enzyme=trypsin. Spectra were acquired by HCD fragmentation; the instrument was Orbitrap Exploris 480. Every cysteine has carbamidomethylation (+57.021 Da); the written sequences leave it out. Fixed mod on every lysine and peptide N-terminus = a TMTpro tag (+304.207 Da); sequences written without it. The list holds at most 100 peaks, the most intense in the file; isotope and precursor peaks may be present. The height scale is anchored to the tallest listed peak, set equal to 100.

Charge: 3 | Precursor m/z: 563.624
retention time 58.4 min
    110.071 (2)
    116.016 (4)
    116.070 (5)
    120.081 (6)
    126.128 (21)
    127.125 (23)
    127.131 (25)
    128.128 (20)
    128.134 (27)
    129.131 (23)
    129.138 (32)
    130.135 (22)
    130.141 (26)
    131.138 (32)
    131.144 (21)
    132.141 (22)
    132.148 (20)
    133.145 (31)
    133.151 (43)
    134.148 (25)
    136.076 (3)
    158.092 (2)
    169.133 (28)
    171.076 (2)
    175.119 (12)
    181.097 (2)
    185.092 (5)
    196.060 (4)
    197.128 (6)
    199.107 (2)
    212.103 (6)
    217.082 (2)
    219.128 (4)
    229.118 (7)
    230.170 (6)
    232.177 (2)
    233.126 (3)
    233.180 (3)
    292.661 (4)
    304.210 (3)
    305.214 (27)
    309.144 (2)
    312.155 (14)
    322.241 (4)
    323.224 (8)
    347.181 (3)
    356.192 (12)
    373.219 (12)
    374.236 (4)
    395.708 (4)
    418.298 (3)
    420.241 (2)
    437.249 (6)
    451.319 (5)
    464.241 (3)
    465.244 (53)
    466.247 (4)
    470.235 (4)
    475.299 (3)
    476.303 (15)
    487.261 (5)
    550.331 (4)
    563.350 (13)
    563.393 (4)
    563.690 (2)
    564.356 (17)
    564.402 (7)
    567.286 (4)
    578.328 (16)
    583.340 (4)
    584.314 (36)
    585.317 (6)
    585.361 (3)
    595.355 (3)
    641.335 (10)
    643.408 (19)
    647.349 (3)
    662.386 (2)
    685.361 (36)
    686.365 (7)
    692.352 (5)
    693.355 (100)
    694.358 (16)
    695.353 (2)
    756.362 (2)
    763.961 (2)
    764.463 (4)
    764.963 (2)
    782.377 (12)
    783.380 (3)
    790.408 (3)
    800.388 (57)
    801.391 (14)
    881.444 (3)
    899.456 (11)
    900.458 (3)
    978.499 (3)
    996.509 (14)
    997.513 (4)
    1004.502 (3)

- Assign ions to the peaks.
  175.119	y1 +R
373.219	y3 +PT
487.261	y4 +N
584.314	y5 +P
292.661	y5²⁺
685.361	y6 +T
800.388	y7 +D
899.456	y8 +V
996.509	y9 +P
465.244	b1 +C
578.328	b2 +L
693.355	b3 +D
790.408	b4 +P
1004.502	b6 +VD
158.092	y1-NH3
356.192	y3-NH3
470.235	y4-NH3
567.286	y5-NH3
782.377	y7-H2O
881.444	y8-H2O
978.499	y9-H2O
437.249	a1
550.331	a2
169.133	PV-CO internal
181.097	TP-H2O internal
197.128	PV internal
199.107	TP internal
212.103	PN internal
217.082	DT internal
229.118	LD internal
312.155	DPV internal
305.214	whole tag
126.128	reporter ion
127.125	reporter ion
127.131	reporter ion
128.128	reporter ion
128.134	reporter ion
129.131	reporter ion
129.138	reporter ion
130.135	reporter ion
130.141	reporter ion
131.138	reporter ion
131.144	reporter ion
132.141	reporter ion
132.148	reporter ion
133.145	reporter ion
133.151	reporter ion
134.148	reporter ion
466.247	b1 iso1
585.317	y5 iso1
686.365	y6 iso1
694.358	b3 iso1
783.380	y7-H2O iso1
801.391	y7 iso1
900.458	y8 iso1
997.513	y9 iso1

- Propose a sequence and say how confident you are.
  1) CLDPVDTPNPTR, 99%